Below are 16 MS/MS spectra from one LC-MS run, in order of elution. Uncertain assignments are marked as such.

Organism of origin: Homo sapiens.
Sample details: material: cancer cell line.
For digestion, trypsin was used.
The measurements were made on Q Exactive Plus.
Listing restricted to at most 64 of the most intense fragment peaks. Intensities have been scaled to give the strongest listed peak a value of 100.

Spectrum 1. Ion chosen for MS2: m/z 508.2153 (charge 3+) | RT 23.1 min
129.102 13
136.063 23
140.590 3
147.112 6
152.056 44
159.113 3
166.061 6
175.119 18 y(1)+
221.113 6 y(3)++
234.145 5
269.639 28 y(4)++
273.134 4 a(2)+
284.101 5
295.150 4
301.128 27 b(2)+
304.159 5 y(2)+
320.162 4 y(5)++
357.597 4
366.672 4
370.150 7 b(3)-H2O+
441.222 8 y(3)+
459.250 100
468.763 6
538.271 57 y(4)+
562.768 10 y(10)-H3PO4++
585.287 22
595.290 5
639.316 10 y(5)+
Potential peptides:
  YHSVS(+79.97)TETPHER (40%)
  YHS(+79.97)VSTETPHER (35%)
  YHSVST(+79.97)ETPHER (20%)
The doubt is over which residue is modified.
Source protein: TBC1 domain family member 1 (TBC1D1, Q86TI0)
Organism: Homo sapiens
Precursor neutral mass: 1521.624 Da

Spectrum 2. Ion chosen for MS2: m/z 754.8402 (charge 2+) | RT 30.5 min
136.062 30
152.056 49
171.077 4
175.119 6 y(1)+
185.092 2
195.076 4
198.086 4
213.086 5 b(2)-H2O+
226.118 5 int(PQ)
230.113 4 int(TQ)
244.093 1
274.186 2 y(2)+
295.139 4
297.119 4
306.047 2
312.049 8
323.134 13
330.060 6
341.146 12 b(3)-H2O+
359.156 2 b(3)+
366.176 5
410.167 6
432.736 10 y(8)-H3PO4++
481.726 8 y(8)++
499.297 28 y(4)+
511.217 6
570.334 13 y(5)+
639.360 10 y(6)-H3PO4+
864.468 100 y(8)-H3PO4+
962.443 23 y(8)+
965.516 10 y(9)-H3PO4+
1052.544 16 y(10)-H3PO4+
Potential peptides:
  ETQSTPQS(+79.97)APQVR (99%)
Modifications: phosphorylation on S8
Mass error: -0.6 ppm
Cleavages seen: 6 of 12
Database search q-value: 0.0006
Source protein: Ras GTPase-activating protein nGAP (RASAL2, Q9UJF2)
Organism: Homo sapiens
Precursor neutral mass: 1507.666 Da

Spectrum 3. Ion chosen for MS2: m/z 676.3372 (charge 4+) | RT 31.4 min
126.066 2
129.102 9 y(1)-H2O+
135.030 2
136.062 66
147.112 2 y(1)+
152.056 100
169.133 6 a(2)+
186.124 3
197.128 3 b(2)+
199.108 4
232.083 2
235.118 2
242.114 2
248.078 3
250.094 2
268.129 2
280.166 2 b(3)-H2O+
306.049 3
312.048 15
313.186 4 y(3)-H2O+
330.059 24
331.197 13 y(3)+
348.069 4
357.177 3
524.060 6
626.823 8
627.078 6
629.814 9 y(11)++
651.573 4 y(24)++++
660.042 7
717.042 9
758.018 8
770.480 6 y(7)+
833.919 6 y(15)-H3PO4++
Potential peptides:
  VPTSAPSLGKPNKS(+79.97)PHSS(+79.97)PTKLPSK (55%)
  VPTSAPSLGKPNKS(+79.97)PHS(+79.97)SPTKLPSK (10%)
The doubt is over which residue is modified.
Precursor neutral mass: 2701.320 Da

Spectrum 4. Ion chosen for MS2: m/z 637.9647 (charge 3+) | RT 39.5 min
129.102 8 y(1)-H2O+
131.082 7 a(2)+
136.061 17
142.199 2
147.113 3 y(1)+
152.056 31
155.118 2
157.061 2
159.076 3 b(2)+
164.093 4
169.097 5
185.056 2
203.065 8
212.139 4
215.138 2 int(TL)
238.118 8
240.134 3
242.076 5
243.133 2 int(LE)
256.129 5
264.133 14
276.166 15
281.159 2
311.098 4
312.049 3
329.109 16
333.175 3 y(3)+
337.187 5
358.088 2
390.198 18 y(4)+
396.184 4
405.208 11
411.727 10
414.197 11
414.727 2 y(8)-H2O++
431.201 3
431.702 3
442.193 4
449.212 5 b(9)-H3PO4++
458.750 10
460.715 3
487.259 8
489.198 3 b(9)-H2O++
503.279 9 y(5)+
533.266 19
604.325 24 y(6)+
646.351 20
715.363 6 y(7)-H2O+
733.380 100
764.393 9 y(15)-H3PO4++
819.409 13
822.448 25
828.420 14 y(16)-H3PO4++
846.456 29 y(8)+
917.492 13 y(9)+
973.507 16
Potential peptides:
  ASQSRPNS(+79.97)SALETLGGEK (45%)
  ASQS(+79.97)RPNSSALETLGGEK (30%)
  ASQSRPNSS(+79.97)ALETLGGEK (20%)
The doubt is over which residue is modified.
Source protein: Serine/threonine-protein kinase 10 (STK10, O94804)
Organism: Homo sapiens
Precursor neutral mass: 1910.872 Da

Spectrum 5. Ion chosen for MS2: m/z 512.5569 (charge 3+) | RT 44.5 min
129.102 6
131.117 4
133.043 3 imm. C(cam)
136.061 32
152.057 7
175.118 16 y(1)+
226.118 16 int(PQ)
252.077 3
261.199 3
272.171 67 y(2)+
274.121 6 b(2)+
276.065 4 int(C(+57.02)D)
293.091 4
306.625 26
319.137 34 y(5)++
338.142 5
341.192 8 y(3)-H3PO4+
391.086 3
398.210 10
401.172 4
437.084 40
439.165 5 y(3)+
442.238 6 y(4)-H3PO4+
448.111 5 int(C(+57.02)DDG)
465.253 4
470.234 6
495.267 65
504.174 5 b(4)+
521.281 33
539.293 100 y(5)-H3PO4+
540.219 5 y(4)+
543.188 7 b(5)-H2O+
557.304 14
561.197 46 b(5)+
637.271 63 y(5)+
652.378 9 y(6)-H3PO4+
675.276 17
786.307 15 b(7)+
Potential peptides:
  LC(+57.02)DDGPQLPTS(+79.97)PR (99%)
Modifications: carbamidomethylation on C2 and phosphorylation on S11
Mass error: +0.1 ppm
Cleavages seen: 9 of 12
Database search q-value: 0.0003
Source protein: Vinexin (SORBS3, O60504)
Organism: Homo sapiens
Precursor neutral mass: 1534.649 Da

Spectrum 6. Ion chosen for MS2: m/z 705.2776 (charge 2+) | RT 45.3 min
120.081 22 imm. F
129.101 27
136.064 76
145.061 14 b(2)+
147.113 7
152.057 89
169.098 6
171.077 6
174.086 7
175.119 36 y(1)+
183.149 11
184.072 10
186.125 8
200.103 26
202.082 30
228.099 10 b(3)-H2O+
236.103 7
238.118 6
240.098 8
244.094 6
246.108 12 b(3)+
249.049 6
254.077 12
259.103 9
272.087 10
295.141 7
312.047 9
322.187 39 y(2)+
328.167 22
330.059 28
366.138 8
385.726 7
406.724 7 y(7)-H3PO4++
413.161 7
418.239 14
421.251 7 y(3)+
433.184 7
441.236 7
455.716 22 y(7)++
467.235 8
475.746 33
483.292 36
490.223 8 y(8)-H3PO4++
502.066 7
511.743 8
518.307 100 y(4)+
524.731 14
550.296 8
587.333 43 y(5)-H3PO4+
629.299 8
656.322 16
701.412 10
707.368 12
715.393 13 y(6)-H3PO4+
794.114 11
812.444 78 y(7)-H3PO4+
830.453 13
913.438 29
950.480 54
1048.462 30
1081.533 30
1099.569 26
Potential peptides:
  SGTSS(+79.97)PQS(+79.97)PVFR (95%)
Modifications: phosphorylation on S5 and phosphorylation on S8
Mass error: -1.3 ppm
Cleavages seen: 7 of 11
Source protein: Actin filament-associated protein 1 (AFAP1, Q8N556)
Organism: Homo sapiens
Precursor neutral mass: 1408.541 Da

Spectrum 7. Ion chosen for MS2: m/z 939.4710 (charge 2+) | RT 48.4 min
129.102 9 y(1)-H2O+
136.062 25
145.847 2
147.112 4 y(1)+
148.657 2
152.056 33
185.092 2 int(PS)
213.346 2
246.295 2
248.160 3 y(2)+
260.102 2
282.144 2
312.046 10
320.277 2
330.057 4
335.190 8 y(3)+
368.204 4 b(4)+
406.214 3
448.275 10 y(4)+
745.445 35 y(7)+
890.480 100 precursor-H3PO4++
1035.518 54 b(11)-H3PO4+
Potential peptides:
  GGPRPVSSS(+79.97)IDPSLLSTK (35%)
  GGPRPVS(+79.97)SSIDPSLLSTK (30%)
  GGPRPVSS(+79.97)SIDPSLLSTK (25%)
The doubt is over which residue is modified.
Source protein: Neuron navigator 1 (NAV1, Q8NEY1)
Organism: Homo sapiens
Precursor neutral mass: 1876.927 Da

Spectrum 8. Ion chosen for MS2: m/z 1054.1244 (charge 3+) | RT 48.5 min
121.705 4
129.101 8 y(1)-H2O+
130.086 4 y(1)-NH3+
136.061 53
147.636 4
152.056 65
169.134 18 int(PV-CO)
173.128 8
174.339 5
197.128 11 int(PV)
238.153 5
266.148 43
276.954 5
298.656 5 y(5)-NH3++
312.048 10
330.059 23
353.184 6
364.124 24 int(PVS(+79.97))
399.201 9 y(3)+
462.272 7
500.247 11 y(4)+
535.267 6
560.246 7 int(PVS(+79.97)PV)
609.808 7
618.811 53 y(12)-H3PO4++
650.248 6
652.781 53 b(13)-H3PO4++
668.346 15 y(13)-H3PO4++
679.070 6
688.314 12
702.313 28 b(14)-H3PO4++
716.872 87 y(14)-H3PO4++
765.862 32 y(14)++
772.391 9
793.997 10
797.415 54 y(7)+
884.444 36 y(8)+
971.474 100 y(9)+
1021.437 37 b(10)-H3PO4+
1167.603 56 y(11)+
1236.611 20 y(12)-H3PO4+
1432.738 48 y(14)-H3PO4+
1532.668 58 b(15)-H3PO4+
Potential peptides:
  S(+79.97)LGYHGSSYSPEGVEPVS(+79.97)PVSSPSLTHDK (45%)
  SLGYHGSSYS(+79.97)PEGVEPVS(+79.97)PVSSPSLTHDK (20%)
  SLGYHGS(+79.97)SYSPEGVEPVS(+79.97)PVSSPSLTHDK (15%)
  SLGYHGSS(+79.97)YSPEGVEPVS(+79.97)PVSSPSLTHDK (5%)
The doubt is over which residue is modified.
Source protein: Nuclear receptor corepressor 2 (NCOR2, Q9Y618)
Organism: Homo sapiens
Precursor neutral mass: 3159.351 Da

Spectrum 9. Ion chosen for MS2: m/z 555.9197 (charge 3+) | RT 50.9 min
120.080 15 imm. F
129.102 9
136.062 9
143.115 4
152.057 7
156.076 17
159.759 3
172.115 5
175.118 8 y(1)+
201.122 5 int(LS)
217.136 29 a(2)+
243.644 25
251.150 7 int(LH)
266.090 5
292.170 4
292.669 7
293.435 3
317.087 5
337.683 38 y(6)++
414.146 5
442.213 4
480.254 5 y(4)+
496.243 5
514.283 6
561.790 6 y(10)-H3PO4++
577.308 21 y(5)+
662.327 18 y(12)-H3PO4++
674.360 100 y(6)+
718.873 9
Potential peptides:
  MLSNES(+79.97)LHPPAFSR (70%)
  MLS(+79.97)NESLHPPAFSR (30%)
The doubt is over which residue is modified.
Source protein: Rho GTPase-activating protein 28 (ARHGAP28, Q9P2N2)
Organism: Homo sapiens
Precursor neutral mass: 1664.737 Da

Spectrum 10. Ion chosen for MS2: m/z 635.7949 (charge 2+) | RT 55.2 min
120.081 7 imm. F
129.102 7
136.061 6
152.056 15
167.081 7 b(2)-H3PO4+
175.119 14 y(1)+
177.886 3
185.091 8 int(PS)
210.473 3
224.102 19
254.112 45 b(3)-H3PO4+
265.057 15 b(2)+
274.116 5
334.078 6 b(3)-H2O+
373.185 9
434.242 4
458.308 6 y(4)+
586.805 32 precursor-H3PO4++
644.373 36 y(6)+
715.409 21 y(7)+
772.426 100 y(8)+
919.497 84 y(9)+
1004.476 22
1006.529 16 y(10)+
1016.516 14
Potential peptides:
  S(+79.97)PSFGAGEGLLR (99%)
Modifications: phosphorylation on S1
Mass error: -0.2 ppm
Cleavages seen: 7 of 11
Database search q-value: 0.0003
Source protein: Rho guanine nucleotide exchange factor 17 (ARHGEF17, Q96PE2)
Organism: Homo sapiens
Precursor neutral mass: 1269.575 Da

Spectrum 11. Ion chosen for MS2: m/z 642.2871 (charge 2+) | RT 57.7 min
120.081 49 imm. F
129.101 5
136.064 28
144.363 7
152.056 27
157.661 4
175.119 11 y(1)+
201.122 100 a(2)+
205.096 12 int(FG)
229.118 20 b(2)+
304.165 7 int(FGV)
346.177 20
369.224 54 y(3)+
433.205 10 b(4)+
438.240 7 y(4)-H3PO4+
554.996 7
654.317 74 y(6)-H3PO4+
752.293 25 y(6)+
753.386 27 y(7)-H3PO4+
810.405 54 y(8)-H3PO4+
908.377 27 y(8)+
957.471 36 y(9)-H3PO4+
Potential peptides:
  DIFGVSES(+79.97)PPR (95%)
  DIFGVS(+79.97)ESPPR (5%)
The doubt is over which residue is modified.
Modifications: phosphorylation on S8
Mass error: +0.1 ppm
Cleavages seen: 6 of 10
Source protein: Rho GTPase-activating protein 28 (ARHGAP28, Q9P2N2)
Organism: Homo sapiens
Precursor neutral mass: 1282.560 Da

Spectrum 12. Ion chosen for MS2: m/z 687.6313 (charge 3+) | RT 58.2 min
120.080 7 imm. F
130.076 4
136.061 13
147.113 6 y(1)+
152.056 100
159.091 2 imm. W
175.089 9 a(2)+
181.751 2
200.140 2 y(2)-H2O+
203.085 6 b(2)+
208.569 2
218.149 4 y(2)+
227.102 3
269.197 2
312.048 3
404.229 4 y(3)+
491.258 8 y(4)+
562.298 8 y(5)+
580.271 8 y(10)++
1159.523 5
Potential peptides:
  MAS(+79.97)NIFGTPEENQASWAK (45%)
  MASNIFGT(+79.97)PEENQASWAK (45%)
The doubt is over which residue is modified.
Source protein: Jupiter microtubule associated homolog 1 (JPT1, Q9UK76)
Organism: Homo sapiens
Precursor neutral mass: 2059.872 Da

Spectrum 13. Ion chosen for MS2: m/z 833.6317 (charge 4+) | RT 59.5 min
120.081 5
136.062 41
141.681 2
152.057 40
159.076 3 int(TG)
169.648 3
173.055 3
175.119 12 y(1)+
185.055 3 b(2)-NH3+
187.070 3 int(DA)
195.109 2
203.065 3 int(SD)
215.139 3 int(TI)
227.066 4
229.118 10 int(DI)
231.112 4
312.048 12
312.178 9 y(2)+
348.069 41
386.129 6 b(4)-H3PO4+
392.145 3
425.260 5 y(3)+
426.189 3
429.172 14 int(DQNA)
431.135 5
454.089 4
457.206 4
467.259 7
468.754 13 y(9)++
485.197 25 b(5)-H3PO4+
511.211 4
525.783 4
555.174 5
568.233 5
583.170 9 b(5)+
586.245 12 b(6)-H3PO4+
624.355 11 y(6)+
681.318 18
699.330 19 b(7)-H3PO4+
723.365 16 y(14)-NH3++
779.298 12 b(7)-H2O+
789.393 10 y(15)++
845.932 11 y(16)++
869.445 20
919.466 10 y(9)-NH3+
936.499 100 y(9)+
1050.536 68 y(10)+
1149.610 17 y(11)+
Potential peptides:
  SNS(+79.97)DVTISDIDAEDVLDQNAVNPNTGAALHR (70%)
  S(+79.97)NSDVTISDIDAEDVLDQNAVNPNTGAALHR (20%)
The doubt is over which residue is modified.
Source protein: Signal-induced proliferation-associated 1-like protein 2 (SIPA1L2, Q9P2F8)
Organism: Homo sapiens
Precursor neutral mass: 3330.498 Da

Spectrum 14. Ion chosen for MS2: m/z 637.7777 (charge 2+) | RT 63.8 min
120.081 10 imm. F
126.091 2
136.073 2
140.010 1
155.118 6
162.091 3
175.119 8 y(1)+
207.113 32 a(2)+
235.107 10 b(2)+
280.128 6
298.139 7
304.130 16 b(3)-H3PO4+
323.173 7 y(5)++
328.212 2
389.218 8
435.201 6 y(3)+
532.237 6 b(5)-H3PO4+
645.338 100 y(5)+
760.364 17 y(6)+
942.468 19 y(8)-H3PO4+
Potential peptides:
  SFS(+79.97)LDPLMER (99%)
Modifications: phosphorylation on S3
Mass error: -0.4 ppm
Cleavages seen: 5 of 9
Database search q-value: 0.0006
Source protein: Tensin-2 (TNS2, Q63HR2)
Organism: Homo sapiens
Precursor neutral mass: 1273.541 Da

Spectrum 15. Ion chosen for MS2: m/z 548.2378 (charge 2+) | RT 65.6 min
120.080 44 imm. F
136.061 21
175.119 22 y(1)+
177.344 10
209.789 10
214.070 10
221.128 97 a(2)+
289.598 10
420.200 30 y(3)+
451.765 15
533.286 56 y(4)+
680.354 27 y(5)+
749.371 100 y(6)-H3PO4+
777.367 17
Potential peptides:
  TFS(+79.97)FLMNR (95%)
Modifications: phosphorylation on S3
Mass error: -0.9 ppm
Cleavages seen: 4 of 7
Source protein: Rho guanine nucleotide exchange factor 28 (ARHGEF28, Q8N1W1)
Organism: Homo sapiens
Precursor neutral mass: 1094.461 Da

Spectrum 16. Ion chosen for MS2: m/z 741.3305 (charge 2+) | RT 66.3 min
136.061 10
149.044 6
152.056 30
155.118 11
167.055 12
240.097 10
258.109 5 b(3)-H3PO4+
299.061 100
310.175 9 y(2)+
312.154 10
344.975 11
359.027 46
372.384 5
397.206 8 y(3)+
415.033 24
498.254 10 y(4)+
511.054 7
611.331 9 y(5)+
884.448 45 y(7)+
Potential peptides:
  S(+79.97)TSLESWLTSYK (45%)
  STS(+79.97)LESWLTSYK (35%)
  ST(+79.97)SLESWLTSYK (15%)
The doubt is over which residue is modified.
Source protein: A-kinase anchor protein 6 (AKAP6, Q13023)
Organism: Homo sapiens
Precursor neutral mass: 1480.646 Da